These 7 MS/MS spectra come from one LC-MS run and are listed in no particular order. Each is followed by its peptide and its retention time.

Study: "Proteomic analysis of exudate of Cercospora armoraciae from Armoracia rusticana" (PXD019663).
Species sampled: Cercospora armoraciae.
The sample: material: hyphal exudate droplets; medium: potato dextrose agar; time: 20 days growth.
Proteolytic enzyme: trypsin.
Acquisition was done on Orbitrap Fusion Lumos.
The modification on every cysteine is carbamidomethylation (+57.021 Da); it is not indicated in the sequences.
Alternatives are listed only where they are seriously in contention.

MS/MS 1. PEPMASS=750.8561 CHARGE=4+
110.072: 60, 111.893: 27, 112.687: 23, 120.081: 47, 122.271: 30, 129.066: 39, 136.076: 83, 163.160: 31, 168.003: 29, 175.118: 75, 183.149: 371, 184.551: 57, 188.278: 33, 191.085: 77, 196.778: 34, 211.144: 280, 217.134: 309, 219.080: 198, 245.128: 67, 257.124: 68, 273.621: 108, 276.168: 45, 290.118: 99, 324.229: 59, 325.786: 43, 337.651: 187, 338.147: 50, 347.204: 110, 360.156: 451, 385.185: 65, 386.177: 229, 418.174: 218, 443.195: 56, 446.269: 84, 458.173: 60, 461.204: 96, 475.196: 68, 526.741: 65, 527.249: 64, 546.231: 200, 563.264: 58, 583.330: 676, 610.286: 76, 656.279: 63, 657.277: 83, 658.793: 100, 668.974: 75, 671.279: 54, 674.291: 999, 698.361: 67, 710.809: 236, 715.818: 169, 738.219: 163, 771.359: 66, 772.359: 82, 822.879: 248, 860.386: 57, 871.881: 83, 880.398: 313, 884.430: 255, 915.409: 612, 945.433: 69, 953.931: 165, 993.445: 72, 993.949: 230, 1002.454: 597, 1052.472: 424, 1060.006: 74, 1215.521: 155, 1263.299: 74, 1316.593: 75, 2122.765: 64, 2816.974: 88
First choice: M[Oxidation]AAQGAQPLIPFDTLNTYHGCDHVATR
Match confidence: 0.99
Alternatives: none found
Annotated peaks: imm(H) = 110.072 | imm(F) = 120.081 | GA internal = 129.066 | imm(Y) = 136.076 | y1 = 175.118 | PL-28 internal = 183.149 | a2 = 191.085 | PL internal = 211.144 | PF-28 internal = 217.134 | b2 = 219.080 | PF internal = 245.128 | AQG internal = 257.124 | y2 = 276.168 | b3 = 290.118 | PLI internal = 324.229 | y3 = 347.204 | PFD internal = 360.156 | QGAQ internal = 385.185 | b4 = 418.174 | y4 = 446.269 | b5-17 = 458.173 | PFDT internal = 461.204 | b5 = 475.196 | y9^2 = 526.741 | b6 = 546.231 | y5 = 583.330 | b7-18 = 656.279 | b7-17 = 657.277 | y11^2 = 658.793 | b7 = 674.291 | y6 = 698.361 | y12^2 = 715.818 | b8 = 771.359 | y13^2 = 772.359 | y14^2 = 822.879 | y15-17^2 = 871.881 | y15^2 = 880.398 | b9 = 884.430 | y8 = 915.409 | y16^2 = 953.931 | y17-18^2 = 993.445 | y17-17^2 = 993.949 | y17^2 = 1002.454 | y9 = 1052.472 | y10 = 1215.521 | y11 = 1316.593
Eluted at 91.1 min

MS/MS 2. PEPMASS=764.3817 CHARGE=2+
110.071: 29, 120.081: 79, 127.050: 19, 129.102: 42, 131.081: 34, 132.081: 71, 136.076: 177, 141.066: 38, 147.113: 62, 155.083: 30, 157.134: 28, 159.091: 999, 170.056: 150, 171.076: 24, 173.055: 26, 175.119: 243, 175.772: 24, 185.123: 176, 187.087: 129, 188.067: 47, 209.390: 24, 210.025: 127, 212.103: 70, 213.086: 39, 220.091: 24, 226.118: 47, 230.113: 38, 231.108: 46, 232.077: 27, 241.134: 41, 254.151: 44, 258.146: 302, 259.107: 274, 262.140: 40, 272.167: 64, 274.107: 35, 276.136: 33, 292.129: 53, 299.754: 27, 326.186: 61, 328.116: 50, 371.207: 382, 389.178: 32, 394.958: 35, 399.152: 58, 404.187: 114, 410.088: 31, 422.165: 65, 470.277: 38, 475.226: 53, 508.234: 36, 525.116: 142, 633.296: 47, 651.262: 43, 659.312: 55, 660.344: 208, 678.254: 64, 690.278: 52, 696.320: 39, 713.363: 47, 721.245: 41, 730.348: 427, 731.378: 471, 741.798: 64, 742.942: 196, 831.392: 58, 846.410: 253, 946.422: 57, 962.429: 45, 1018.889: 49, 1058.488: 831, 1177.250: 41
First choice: IAWVPDDAPQYPR
Match confidence: 0.99
Alternatives: none found
Annotated peaks: imm(Y) = 136.076 | a2 = 157.134 | imm(W) = 159.091 | y1 = 175.119 | PD internal = 213.086 | PQ internal = 226.118 | y2 = 272.167 | QY internal = 292.129 | PDD internal = 328.116 | b3 = 371.207 | PQY internal = 389.178 | PDDA internal = 399.152 | b4 = 470.277 | y5 = 660.344 | y6 = 731.378 | y7 = 846.410 | y9 = 1058.488
Eluted at 90.6 min

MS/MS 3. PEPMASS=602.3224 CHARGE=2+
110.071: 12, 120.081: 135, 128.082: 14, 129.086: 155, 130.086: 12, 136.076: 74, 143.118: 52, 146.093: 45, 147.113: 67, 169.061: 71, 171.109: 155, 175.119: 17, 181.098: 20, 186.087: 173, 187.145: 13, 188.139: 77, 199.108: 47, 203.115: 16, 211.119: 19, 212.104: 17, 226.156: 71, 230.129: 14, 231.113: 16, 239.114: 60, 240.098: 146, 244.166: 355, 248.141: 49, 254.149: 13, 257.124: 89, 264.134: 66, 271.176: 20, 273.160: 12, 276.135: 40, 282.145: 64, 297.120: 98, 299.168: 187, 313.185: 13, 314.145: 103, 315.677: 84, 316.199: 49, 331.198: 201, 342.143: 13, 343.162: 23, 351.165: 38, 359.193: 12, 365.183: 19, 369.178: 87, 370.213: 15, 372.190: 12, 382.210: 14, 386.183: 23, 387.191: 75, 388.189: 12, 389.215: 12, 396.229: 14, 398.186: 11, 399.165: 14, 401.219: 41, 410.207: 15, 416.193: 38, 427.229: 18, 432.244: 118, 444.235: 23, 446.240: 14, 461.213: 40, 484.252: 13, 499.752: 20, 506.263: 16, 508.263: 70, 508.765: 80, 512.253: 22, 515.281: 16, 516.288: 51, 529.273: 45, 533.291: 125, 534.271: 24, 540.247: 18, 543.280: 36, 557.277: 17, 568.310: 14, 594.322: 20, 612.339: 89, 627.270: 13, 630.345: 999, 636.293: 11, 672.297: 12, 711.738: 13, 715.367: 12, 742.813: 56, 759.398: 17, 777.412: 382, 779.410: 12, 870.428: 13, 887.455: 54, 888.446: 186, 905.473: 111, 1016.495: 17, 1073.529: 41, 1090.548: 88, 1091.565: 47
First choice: IGQQFPTTSPK
Match confidence: 0.99
Alternatives: none found
Annotated peaks: imm(F) = 120.081 | y1-17 = 130.086 | a2 = 143.118 | y1 = 147.113 | b2 = 171.109 | PT-18 internal = 181.098 | GQ internal = 186.087 | PT internal = 199.108 | y2-18 = 226.156 | y2 = 244.166 | QF-28 internal = 248.141 | QQ internal = 257.124 | a3 = 271.176 | QF internal = 276.135 | b3-17 = 282.145 | b3 = 299.168 | y3-18 = 313.185 | GQQ internal = 314.145 | y6^2 = 315.677 | y3 = 331.198 | y7^2 = 389.215 | b4-17 = 410.207 | b4 = 427.229 | y4 = 432.244 | y8-18^2 = 444.235 | GQQF internal = 461.213 | y9-18^2 = 508.263 | y9-18^2 iso1 = 508.765 | y5-18 = 515.281 | y5 = 533.291 | b5-17 = 557.277 | y6-18 = 612.339 | y6 = 630.345 | y7-18 = 759.398 | y7 = 777.412 | y8-18 = 887.455 | y8-17 = 888.446 | y8 = 905.473 | y9-17 = 1016.495 | y10-17 = 1073.529 | y10 = 1090.548
Eluted at 55.2 min

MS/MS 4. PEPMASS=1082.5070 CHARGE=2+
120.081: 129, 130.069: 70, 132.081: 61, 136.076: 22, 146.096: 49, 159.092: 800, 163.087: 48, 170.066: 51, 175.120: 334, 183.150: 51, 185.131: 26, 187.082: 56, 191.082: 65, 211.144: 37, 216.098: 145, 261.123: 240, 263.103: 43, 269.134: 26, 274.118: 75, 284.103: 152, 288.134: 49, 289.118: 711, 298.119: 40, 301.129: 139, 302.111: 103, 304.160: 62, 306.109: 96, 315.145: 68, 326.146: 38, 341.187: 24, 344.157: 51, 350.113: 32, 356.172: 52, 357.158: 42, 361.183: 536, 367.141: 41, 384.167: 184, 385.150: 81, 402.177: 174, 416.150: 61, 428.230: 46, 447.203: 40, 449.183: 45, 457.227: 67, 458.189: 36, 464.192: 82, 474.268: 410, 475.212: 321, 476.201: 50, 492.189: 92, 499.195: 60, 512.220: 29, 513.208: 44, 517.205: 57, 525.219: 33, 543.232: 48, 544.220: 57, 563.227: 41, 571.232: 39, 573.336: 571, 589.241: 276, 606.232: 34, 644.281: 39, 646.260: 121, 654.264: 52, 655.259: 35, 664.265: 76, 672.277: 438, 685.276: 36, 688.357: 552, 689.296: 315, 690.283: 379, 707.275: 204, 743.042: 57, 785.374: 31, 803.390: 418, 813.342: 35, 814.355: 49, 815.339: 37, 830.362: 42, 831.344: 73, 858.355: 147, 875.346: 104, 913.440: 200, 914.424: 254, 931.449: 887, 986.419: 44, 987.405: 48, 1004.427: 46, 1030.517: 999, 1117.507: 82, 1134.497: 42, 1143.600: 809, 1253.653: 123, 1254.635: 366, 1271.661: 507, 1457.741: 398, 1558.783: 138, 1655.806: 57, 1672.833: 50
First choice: [Carbamyl]-FDWNTWQLVQDDVLGER
Match confidence: 0.90
Alternatives: none found
Annotated peaks: imm(F) = 120.081 | imm(W) = 159.092 | a1 = 163.087 | y1 = 175.120 | b1 = 191.082 | NT internal = 216.098 | DW-28 internal = 274.118 | TW internal = 288.134 | WN internal = 301.129 | DW internal = 302.111 | y2 = 304.160 | b2 = 306.109 | WQ internal = 315.145 | y3-17 = 344.157 | y3 = 361.183 | WNT-18 internal = 384.167 | WNT internal = 402.177 | WQL internal = 428.230 | y8-18^2 = 457.227 | VQDD internal = 458.189 | a3 = 464.192 | y4 = 474.268 | b3 = 492.189 | DWNT internal = 517.205 | y5 = 573.336 | b4 = 606.232 | y6 = 688.357 | b5 = 707.275 | y7-18 = 785.374 | y7 = 803.390 | b6-18 = 875.346 | y8-18 = 913.440 | y8-17 = 914.424 | y8 = 931.449 | y9 = 1030.517 | b8 = 1134.497 | y10 = 1143.600 | y11-18 = 1253.653 | y11-17 = 1254.635 | y11 = 1271.661 | y12 = 1457.741 | y13 = 1558.783 | y14-17 = 1655.806 | y14 = 1672.833
Eluted at 116.5 min

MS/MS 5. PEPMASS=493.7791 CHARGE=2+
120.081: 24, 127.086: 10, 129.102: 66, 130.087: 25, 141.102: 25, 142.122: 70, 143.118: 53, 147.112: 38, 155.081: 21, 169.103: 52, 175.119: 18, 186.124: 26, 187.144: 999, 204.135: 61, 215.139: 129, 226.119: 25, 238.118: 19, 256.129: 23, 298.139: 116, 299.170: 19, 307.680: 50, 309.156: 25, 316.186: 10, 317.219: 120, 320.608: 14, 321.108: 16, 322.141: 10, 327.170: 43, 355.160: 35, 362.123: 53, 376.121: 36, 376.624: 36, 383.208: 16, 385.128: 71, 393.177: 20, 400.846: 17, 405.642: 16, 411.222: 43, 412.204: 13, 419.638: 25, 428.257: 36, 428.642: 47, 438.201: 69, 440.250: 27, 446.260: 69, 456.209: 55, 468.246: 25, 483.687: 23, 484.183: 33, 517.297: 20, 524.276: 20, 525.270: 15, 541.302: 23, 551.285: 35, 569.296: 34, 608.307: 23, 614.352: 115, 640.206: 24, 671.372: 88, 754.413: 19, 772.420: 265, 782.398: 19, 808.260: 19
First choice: TITGPAELGK
Match confidence: 0.99
Alternatives: none found
Annotated peaks: GP-28 internal = 127.086 | y1-18 = 129.102 | y1-17 = 130.087 | y1 = 147.112 | GP internal = 155.081 | y2-18 = 186.124 | a2 = 187.144 | y2 = 204.135 | b2 = 215.139 | GPA internal = 226.119 | TGP-18 internal = 238.118 | TGP internal = 256.129 | PAE internal = 298.139 | y6-17^2 = 299.170 | y6^2 = 307.680 | b3 = 316.186 | y3 = 317.219 | GPAE internal = 355.160 | PAEL internal = 411.222 | y4 = 446.260 | PAELG internal = 468.246 | y5 = 517.297 | b6 = 541.302 | y6 = 614.352 | y7 = 671.372 | y8-18 = 754.413 | y8 = 772.420
Eluted at 53.8 min

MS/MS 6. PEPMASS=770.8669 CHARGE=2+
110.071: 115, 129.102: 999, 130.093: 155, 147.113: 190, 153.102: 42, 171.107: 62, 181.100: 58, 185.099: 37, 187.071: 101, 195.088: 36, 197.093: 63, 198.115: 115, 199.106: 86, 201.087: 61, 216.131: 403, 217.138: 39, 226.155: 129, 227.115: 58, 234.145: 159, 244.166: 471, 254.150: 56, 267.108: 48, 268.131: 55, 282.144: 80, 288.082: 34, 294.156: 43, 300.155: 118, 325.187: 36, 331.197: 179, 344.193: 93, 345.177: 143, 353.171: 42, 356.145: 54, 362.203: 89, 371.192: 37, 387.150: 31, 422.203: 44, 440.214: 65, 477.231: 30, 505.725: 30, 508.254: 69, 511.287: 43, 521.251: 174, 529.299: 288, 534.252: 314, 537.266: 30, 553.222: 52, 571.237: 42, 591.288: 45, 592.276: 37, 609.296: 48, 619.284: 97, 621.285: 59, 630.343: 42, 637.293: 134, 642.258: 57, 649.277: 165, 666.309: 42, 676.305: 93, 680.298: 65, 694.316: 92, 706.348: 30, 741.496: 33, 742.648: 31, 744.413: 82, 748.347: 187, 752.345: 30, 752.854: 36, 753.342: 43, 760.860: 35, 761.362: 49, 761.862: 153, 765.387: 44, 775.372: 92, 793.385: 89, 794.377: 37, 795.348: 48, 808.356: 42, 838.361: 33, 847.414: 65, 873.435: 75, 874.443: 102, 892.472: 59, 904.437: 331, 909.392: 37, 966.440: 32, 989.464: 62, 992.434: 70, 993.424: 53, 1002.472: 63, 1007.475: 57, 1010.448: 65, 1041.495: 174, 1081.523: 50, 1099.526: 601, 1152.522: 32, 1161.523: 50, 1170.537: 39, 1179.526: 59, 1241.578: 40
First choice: EGLAQ[Deamidated]HGVVDGDQSK
Match confidence: 0.99
Alternatives: none found
Annotated peaks: imm(H) = 110.071 | y1-18 = 129.102 | y1 = 147.113 | b2 = 187.071 | HG internal = 195.088 | AQ[Deamidated] internal = 201.087 | y2 = 234.145 | Q[Deamidated]H internal = 267.108 | b3-18 = 282.144 | DGD internal = 288.082 | HGV internal = 294.156 | b3 = 300.155 | y3-18 = 344.193 | y3-17 = 345.177 | y3 = 362.203 | b4 = 371.192 | VDGD internal = 387.150 | y4 = 477.231 | y10^2 = 521.251 | y5 = 534.252 | a6 = 609.296 | b6-18 = 619.284 | b6 = 637.293 | y6 = 649.277 | b7-18 = 676.305 | b7 = 694.316 | y14^2 = 706.348 | y7 = 748.347 | p-18^2 = 761.862 | a8 = 765.387 | b8-18 = 775.372 | b8 = 793.385 | y8 = 847.414 | b9-18 = 874.443 | y9 = 904.437 | b10-18 = 989.464 | b10 = 1007.475 | y10 = 1041.495 | y11-18 = 1152.522 | b12-18 = 1161.523 | y11 = 1170.537 | b12 = 1179.526 | y12 = 1241.578
Eluted at 43.5 min

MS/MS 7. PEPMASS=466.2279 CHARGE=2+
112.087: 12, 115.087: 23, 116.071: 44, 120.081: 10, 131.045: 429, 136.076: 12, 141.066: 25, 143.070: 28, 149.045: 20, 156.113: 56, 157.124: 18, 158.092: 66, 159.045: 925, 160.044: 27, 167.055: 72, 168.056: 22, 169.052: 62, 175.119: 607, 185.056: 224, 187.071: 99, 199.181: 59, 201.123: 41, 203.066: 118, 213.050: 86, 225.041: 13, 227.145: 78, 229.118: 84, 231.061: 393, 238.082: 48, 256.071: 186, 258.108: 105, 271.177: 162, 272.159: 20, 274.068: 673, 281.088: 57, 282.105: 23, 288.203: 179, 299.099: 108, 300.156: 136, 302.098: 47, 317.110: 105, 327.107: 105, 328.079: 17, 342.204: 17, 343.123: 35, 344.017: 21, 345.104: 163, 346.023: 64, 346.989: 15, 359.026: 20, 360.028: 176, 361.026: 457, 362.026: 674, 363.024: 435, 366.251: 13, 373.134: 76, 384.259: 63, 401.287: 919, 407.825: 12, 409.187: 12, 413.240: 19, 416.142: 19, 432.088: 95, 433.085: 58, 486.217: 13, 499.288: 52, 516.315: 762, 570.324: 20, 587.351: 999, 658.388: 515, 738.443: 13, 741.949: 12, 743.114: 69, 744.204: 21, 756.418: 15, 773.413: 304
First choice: [Carbamyl]-DDAADLIR
Match confidence: 0.90
Alternatives: none found
Annotated peaks: imm(R-17) = 112.087 | a1 = 131.045 | y1-17 = 158.092 | y1 = 175.119 | DA internal = 187.071 | DL-28 internal = 201.123 | DL internal = 229.118 | DAA internal = 258.108 | y2-17 = 271.177 | b2 = 274.068 | y2 = 288.203 | ADL internal = 300.156 | a3 = 317.110 | DLI internal = 342.204 | b3 = 345.104 | DAAD internal = 373.134 | y3-17 = 384.259 | y3 = 401.287 | ADLI internal = 413.240 | b4 = 416.142 | y4-17 = 499.288 | y4 = 516.315 | y5-17 = 570.324 | y5 = 587.351 | y6 = 658.388 | y7 = 773.413
Eluted at 78.7 min